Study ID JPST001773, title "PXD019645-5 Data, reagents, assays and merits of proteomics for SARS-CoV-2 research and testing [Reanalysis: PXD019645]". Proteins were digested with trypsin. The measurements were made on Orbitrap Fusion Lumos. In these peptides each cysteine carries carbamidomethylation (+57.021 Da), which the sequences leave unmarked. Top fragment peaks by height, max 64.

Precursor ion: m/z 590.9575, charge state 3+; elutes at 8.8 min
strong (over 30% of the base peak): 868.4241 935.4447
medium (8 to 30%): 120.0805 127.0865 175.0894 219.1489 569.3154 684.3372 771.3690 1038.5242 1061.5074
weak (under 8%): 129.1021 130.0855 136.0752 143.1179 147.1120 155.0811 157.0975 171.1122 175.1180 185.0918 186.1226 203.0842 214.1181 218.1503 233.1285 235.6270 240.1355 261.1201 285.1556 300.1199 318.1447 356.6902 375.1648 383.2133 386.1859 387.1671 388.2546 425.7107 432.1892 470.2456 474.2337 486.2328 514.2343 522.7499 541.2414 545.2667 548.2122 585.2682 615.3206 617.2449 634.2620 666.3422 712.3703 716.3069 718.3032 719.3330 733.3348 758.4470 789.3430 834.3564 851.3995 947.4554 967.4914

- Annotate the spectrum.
  175.12 (y1 +R) | 383.21 (y3 +HA) | 470.25 (y4 +S) | 235.63 (y4 2+) | 569.32 (y5 +V) | 684.34 (y6 +D) | 771.37 (y7 +S) | 386.19 (y7 2+) | 868.42 (y8 +P) | 967.49 (y9 +V) | 1038.52 (y10 +A) | 203.08 (b2 +AM) | 634.26 (b6) | 733.33 (b7 +V) | 851.40 (y8-NH3) | 425.71 (y8-H2O 2+) | 617.24 (b6-NH3) | 716.31 (b7-NH3) | 175.09 (a2) | 127.09 (internal GP-CO) | 143.12 (internal VA-CO) | 155.08 (internal GP) | 157.10 (internal PS-CO) | 171.11 (internal VA) | 185.09 (internal PS) | 186.12 (internal NV-CO) | 214.12 (internal NV) | 233.13 (internal PY-CO) | 261.12 (internal PY) | 285.16 (internal NVA) | 300.12 (internal PSD) | 318.14 (internal GPY) | 375.16 (internal PYN) | 432.19 (internal GPYN) | 474.23 (internal PYNV) | 545.27 (internal PYNVA) | 136.08 (imm Y)

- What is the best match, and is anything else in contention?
  AMGPYNVAVPSDVSHAR, high

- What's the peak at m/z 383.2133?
  m/z 383.2133: y3, the last 3 residues (HAR), charge 1+.